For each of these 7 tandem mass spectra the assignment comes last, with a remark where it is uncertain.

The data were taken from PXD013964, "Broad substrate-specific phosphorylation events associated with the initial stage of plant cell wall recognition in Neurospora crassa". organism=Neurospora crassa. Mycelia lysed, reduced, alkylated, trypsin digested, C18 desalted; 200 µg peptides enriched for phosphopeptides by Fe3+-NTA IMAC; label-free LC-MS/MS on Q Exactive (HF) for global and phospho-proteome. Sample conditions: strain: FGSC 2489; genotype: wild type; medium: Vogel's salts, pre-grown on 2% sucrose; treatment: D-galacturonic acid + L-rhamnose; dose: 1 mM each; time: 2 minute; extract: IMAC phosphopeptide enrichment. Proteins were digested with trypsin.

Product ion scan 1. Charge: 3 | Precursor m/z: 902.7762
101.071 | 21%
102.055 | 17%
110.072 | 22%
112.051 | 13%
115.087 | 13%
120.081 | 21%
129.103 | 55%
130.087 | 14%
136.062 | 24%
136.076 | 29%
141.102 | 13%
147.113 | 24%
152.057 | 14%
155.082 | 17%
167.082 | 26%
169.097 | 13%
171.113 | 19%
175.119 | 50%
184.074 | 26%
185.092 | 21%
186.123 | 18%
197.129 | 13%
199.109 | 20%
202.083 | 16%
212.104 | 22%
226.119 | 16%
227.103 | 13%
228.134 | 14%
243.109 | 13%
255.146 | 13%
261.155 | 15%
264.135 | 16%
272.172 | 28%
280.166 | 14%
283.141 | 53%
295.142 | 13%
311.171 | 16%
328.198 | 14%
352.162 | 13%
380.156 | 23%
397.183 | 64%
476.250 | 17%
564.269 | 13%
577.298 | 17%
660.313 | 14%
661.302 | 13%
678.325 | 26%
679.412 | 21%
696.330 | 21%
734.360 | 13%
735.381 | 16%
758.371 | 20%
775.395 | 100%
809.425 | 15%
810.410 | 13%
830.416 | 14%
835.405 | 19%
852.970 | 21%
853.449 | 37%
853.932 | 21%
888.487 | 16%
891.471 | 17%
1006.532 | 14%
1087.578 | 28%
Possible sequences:
* NSSQTT[Phospho]LIPGQNPSLGAALPTTTNNK with an M+1 precursor [0.25]
* NSSQTTLIPGQNPS[Phospho]LGAALPTTTNNK with an M+1 precursor [0.20]
* NSSQT[Phospho]TLIPGQNPSLGAALPTTTNNK with an M+1 precursor [0.20]
* NSS[Phospho]QTTLIPGQNPSLGAALPTTTNNK with an M+1 precursor [0.15]
* another sequence or form [0.20]
The site of the modification is ambiguous.
Assigned peaks for the first candidate: 101.071 [imm(Q)], 129.103 [y1-H2O], 130.087 [y1-NH3], 147.113 [y1], 184.074 [b2-H2O], 202.083 [b2], 261.155 [y2], 283.141 [int. PGQ], 397.183 [int. PGQN], 476.250 [y4], 577.298 [y5], 758.371 [y7-NH3], 775.395 [y7], 888.487 [y8], 1087.578 [y11]

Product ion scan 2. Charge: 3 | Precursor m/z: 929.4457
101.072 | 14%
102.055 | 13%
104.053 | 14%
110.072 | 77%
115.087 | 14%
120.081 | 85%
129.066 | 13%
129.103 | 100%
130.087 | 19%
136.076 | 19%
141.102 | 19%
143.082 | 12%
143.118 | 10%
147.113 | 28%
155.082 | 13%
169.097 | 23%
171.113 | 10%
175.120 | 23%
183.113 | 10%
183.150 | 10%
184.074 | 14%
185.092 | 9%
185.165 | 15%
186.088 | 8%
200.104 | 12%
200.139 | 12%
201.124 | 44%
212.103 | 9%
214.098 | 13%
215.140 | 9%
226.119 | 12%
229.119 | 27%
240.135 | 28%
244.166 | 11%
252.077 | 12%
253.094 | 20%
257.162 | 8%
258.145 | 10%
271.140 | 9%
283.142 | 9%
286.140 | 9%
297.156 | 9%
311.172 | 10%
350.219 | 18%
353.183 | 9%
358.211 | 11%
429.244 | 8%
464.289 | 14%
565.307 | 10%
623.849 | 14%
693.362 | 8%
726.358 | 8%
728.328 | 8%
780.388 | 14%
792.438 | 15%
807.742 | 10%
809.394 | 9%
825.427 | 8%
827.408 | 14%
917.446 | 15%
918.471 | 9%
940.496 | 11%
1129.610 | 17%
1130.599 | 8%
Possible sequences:
* VIHDNFTIVEGLMTTVHSYTAT[Phospho]QK with an M+1 precursor [0.55]
* VIHDNFTIVEGLMTTVHSYT[Phospho]ATQK with an M+1 precursor [0.20]
* VIHDNFTIVEGLMTTVHS[Phospho]YTATQK with an M+1 precursor [0.15]
The site of the modification is ambiguous.
Assigned peaks for the first candidate: 101.072 [imm(Q)], 102.055 [imm(E)], 104.053 [imm(M)], 110.072 [imm(H)], 120.081 [imm(F)], 129.103 [y1-H2O], 130.087 [y1-NH3], 136.076 [imm(Y)], 147.113 [y1], 185.165 [a2], 257.162 [y2-H2O], 258.145 [y2-NH3], 286.140 [int. VEG], 350.219 [b3], 358.211 [y3-H3PO4], 429.244 [y4-H3PO4], 693.362 [y6-H3PO4], 726.358 [b6], 780.388 [y7-H3PO4], 809.394 [b7-H2O], 827.408 [b7], 917.446 [y8-H3PO4], 940.496 [b8]

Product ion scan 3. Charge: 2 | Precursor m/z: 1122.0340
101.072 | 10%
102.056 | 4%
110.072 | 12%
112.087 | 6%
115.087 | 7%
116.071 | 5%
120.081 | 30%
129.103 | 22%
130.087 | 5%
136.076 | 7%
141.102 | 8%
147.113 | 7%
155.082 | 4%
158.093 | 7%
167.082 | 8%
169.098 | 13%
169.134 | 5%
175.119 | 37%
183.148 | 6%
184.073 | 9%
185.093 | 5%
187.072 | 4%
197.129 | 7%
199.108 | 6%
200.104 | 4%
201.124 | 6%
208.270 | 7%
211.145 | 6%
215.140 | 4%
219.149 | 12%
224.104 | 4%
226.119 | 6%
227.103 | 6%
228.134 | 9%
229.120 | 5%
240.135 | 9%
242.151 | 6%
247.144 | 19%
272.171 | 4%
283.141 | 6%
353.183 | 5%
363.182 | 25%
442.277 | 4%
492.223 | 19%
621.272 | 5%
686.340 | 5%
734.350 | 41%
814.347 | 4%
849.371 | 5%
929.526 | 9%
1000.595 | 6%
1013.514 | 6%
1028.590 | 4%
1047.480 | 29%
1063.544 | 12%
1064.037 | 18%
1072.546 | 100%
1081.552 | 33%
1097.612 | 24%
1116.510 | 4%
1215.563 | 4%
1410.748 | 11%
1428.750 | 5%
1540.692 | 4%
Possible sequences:
* FVVQLGERVS[Phospho]PTDIEEGMR with an M+1 precursor [0.99]
Assigned peaks: 101.072 [imm(Q)], 102.056 [imm(E)], 112.087 [imm(R-NH3)], 120.081 [imm(F)], 158.093 [y1-NH3], 175.119 [y1], 187.072 [int. GE], 199.108 [int. PT], 201.124 [int. DI-CO], 219.149 [a2], 228.134 [int. VQ], 229.120 [int. DI], 242.151 [int. QL], 247.144 [b2], 363.182 [y3], 492.223 [y4], 621.272 [y5], 686.340 [y12-H3PO4++], 734.350 [y6], 849.371 [y7], 929.526 [b8], 1000.595 [a9], 1028.590 [b9], 1047.480 [y9], 1072.546 [prec-H3PO4++], 1097.612 [b10-H3PO4], 1116.510 [y10-H3PO4], 1215.563 [y11-H3PO4], 1410.748 [b13-H3PO4]

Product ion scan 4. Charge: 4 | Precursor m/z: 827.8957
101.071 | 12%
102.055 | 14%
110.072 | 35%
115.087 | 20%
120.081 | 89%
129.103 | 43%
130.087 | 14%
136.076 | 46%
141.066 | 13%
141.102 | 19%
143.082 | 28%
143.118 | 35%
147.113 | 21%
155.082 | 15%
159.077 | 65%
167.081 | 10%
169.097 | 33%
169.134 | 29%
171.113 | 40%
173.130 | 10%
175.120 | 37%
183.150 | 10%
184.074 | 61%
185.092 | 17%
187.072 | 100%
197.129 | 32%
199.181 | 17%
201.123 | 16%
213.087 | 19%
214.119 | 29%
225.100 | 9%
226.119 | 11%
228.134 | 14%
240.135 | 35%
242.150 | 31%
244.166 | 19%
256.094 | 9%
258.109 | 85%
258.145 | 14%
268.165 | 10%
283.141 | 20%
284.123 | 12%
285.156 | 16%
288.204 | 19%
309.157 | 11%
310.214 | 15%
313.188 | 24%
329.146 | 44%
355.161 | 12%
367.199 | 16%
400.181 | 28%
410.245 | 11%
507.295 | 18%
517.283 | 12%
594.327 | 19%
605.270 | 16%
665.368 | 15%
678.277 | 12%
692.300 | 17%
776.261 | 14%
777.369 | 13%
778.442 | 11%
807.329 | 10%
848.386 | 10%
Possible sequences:
* DAAAAVAAAGFLNEHNVHQNSALNLDSPPS[Phospho]PK with an M+2 precursor [0.80]
* another sequence or form [0.20]
Assigned peaks: 101.071 [imm(Q)], 102.055 [imm(E)], 110.072 [imm(H)], 120.081 [imm(F)], 129.103 [y1-H2O], 130.087 [y1-NH3], 147.113 [y1], 159.077 [a2], 187.072 [b2], 214.119 [int. AAA], 242.150 [int. AAV], 244.166 [y2], 258.109 [b3], 285.156 [int. AAAA], 313.188 [y3-H3PO4], 329.146 [b4], 400.181 [b5], 410.245 [y4-H3PO4], 507.295 [y5-H3PO4], 594.327 [y6-H3PO4], 605.270 [y5], 692.300 [y6], 807.329 [y7]

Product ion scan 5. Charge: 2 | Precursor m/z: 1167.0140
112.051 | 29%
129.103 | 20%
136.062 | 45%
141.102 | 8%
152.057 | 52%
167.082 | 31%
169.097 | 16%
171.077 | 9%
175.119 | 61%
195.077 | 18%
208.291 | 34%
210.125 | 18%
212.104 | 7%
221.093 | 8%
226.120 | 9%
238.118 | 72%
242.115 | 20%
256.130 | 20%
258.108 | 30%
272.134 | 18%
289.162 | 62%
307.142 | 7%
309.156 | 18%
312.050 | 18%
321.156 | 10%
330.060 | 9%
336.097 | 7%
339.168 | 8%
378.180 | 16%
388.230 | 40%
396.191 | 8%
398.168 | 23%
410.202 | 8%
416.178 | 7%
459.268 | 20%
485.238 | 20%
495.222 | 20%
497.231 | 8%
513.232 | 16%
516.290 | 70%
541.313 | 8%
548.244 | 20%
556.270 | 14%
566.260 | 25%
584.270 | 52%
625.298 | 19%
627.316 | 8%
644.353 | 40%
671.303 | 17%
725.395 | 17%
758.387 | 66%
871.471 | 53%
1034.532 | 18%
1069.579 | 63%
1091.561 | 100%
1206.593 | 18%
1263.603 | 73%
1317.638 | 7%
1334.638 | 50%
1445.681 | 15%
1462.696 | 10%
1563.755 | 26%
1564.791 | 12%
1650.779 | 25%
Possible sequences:
* SSTAS[Phospho]PASTQAGDGYLNQGAVNR with an M+1 precursor [0.75]
* SST[Phospho]ASPASTQAGDGYLNQGAVNR with an M+1 precursor [0.10]
* SS[Phospho]TASPASTQAGDGYLNQGAVNR with an M+1 precursor [0.10]
The site of the modification is ambiguous.
Assigned peaks for the first candidate: 141.102 [int. PA-CO], 169.097 [int. PA], 175.119 [y1], 221.093 [int. GY], 238.118 [int. PAS-H2O], 256.130 [int. PAS], 258.108 [b3-H2O], 272.134 [y2-NH3], 289.162 [y2], 336.097 [int. AS[Phospho]P], 388.230 [y3], 416.178 [b5-H3PO4], 459.268 [y4], 485.238 [int. PASTQ], 513.232 [b6-H3PO4], 516.290 [y5], 556.270 [int. PASTQA], 584.270 [b7-H3PO4], 627.316 [y6-NH3], 644.353 [y6], 671.303 [b8-H3PO4], 758.387 [y7], 871.471 [y8], 1034.532 [y9], 1091.561 [y10], 1206.593 [y11], 1263.603 [y12], 1317.638 [y13-NH3], 1334.638 [y13], 1445.681 [y14-NH3], 1462.696 [y14], 1563.755 [y15], 1650.779 [y16]

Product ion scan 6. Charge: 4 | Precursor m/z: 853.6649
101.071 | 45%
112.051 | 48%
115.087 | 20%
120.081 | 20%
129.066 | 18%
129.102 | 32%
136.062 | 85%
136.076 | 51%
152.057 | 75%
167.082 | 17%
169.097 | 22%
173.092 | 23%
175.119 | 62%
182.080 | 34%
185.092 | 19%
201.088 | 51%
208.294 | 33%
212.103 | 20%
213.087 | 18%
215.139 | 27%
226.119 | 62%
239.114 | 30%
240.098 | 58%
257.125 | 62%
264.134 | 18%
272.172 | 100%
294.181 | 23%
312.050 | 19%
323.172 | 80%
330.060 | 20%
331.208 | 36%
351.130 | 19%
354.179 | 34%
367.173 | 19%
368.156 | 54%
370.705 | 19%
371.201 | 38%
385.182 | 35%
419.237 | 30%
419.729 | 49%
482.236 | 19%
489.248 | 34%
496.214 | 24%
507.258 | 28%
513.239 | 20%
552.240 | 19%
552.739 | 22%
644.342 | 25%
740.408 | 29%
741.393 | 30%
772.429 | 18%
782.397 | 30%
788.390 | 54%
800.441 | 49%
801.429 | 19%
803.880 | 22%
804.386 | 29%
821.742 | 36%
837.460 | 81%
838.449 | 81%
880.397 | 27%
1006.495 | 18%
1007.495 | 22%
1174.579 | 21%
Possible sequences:
* ELPPQPSPPVPQQQQQQQQQT[Phospho]TPPPTN[Deamidated]GVR [0.30]
* ELPPQPSPPVPQQQQQQQQQT[Phospho]TPPPTNGVR with an M+1 precursor [0.05]
* ELPPQPS[Phospho]PPVPQQQQQQQQQTTPPPTNGVR with an M+1 precursor [0.05]
* ELPPQPSPPVPQQQQQQQQQTT[Phospho]PPPTNGVR with an M+1 precursor [0.05]
* another sequence or form [0.55]
Assigned peaks for the first candidate: 101.071 [imm(Q)], 175.119 [y1], 215.139 [a2], 331.208 [y3], 371.201 [y7++], 419.237 [b4-H2O], 419.729 [y8++], 552.240 [y10-NH3++], 552.739 [y10-NH3++ M+1], 644.342 [y6], 741.393 [y7], 838.449 [y8]

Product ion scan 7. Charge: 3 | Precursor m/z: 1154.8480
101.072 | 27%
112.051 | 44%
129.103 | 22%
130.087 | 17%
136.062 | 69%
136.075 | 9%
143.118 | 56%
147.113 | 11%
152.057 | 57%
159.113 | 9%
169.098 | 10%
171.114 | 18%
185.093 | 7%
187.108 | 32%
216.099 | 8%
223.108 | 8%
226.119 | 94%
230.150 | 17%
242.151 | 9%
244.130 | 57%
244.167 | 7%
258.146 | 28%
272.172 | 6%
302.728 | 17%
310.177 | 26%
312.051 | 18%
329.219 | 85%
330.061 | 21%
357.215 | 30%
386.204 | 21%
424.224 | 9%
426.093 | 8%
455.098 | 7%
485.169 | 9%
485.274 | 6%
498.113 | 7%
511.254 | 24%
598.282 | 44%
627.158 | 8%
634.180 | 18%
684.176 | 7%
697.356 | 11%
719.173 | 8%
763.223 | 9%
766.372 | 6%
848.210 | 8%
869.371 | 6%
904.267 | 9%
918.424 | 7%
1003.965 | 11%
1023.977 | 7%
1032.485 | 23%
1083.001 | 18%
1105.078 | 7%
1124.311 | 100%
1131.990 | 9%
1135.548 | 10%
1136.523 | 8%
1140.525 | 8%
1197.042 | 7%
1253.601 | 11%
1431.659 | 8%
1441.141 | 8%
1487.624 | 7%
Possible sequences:
* VSGIQSNGDLNNTGGGGGGGGGTTGRPASNS[Phospho]VSSNYK with an M+1 precursor [0.60]
* VSGIQSNGDLNNTGGGGGGGGGTTGRPAS[Phospho]NSVSSNYK with an M+1 precursor [0.30]
The site of the modification is ambiguous.
Assigned peaks for the first candidate: 101.072 [imm(Q)], 129.103 [y1-H2O], 130.087 [y1-NH3], 136.075 [imm(Y)], 147.113 [y1], 159.113 [a2], 169.098 [b2-H2O], 187.108 [b2], 216.099 [int. TGG], 226.119 [b3-H2O], 244.130 [b3], 258.146 [int. SGI], 310.177 [y2], 329.219 [a4], 357.215 [b4], 386.204 [int. SGIQ], 424.224 [y3], 485.274 [b5], 511.254 [y4], 598.282 [y5], 697.356 [y6], 766.372 [y7-H3PO4], 1003.965 [y23-H3PO4++], 1032.485 [y24-H3PO4++], 1083.001 [y25-H3PO4++], 1131.990 [y25++], 1135.548 [y11-H3PO4], 1197.042 [y27-H3PO4++], 1253.601 [y28-H3PO4++]